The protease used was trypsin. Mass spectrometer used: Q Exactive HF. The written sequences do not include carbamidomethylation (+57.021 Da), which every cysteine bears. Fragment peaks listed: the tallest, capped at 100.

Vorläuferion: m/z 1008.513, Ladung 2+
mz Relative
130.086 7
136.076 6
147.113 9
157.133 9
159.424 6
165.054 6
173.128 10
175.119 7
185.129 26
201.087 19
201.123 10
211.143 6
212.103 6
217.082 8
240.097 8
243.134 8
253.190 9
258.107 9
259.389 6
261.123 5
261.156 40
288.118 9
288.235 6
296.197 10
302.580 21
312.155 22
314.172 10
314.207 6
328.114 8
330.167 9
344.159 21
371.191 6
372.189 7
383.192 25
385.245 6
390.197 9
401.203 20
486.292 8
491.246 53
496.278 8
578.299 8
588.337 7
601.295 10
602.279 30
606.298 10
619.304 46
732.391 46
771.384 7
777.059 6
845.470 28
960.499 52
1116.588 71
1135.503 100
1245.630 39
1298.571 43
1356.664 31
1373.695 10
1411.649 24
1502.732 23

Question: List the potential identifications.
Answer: LAESLEQEGVDIIQTEGGK [near certain]

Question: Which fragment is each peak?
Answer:
m/z 147.113: y1 +K
m/z 261.156: y3 +GG
m/z 390.197: y4 +E
m/z 491.246: y5 +T
m/z 619.304: y6 +Q
m/z 732.391: y7 +I
m/z 845.470: y8 +I
m/z 960.499: y9 +D
m/z 1116.588: y11 +GV
m/z 1245.630: y12 +E
m/z 1373.695: y13 +Q
m/z 1502.732: y14 +E
m/z 185.129: b2 +LA
m/z 314.172: b3 +E
m/z 401.203: b4 +S
m/z 771.384: b7 +LEQ
m/z 130.086: y1-NH3
m/z 372.189: y4-H2O
m/z 601.295: y6-H2O
m/z 602.279: y6-NH3
m/z 1356.664: y13-NH3
m/z 383.192: b4-H2O
m/z 496.278: b5-H2O
m/z 157.133: a2
m/z 173.128: int SL-CO
m/z 201.087: int AE
m/z 201.123: int SL
m/z 217.082: int ES
m/z 240.097: int EQ-H2O
m/z 243.134: int LE
m/z 258.107: int EQ
m/z 288.118: int AES
m/z 312.155: int ESL-H2O
m/z 330.167: int ESL
m/z 371.191: int LEQ

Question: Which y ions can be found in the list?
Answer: y1, y3, y4, y5, y6, y7, y8, y9, y11, y12, y13 and y14.

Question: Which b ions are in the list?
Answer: b2, b3, b4 and b7.

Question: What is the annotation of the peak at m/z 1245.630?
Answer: m/z: 1245.630 | Ion: y12 | Description: the last 12 residues (EGVDIIQTEGGK), charge 1+

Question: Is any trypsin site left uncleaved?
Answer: No.